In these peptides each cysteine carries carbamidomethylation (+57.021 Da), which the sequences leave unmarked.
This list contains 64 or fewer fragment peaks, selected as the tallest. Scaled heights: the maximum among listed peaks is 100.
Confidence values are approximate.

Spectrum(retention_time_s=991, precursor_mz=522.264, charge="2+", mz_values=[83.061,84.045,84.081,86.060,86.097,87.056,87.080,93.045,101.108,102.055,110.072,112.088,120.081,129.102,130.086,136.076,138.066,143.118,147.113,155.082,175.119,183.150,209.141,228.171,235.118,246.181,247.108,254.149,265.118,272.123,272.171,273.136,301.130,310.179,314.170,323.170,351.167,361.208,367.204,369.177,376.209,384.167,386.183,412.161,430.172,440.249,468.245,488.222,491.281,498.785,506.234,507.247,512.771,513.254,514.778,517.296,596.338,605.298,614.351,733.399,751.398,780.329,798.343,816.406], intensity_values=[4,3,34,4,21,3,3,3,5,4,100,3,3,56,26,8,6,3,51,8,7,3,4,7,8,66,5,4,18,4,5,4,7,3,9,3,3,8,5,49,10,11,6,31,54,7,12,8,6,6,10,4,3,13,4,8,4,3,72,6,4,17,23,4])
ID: EYHPGVDVK - confident
Modifications: none; Calculated mass: 1042.5084 Da; Matched intensity: 82%; Backbone bonds with an ion: 6 of 8; Protein's organism: Anaerostipes caccae; Observed mass: 1042.513 Da
Labelled peaks: 147.113 (y1+); 246.181 (y2+); 361.208 (y3+); 517.296 (y5+); 614.351 (y6+); 376.209 (y7++); 430.172 (b3+); 798.343 (b7+); 129.102 (y1-H2O+); 130.086 (y1-NH3+); 228.171 (y2-H2O+); 596.338 (y6-H2O+); 733.399 (y7-H2O+); 367.204 (y7-H2O++); 412.161 (b3-H2O+); 780.329 (b7-H2O+); 102.055 (a1+); 265.118 (a2+); 513.254 (p-H2O++); 155.082 (internal-PG); 235.118 (internal-HP); 254.149 (internal-PGV); 272.123 (internal-GVD); 273.136 (internal-YH-CO); 301.130 (internal-YH); 314.170 (internal-VDV); 369.177 (internal-PGVD); 468.245 (internal-PGVDV); 84.045 (imm(E-H2O)); 84.081 (imm(K-NH3)); 101.108 (imm(K)); 110.072 (imm(H)); 136.076 (imm(Y))

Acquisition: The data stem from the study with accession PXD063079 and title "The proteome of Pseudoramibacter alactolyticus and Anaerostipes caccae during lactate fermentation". Species in the dataset: Anaerostipes caccae and Pseudoramibacter alactolyticus. Conditions of this sample: material: cells; time: mid-exponential phase. The proteins underwent trypsin digestion. Fragmentation: HCD; instrument: Q Exactive.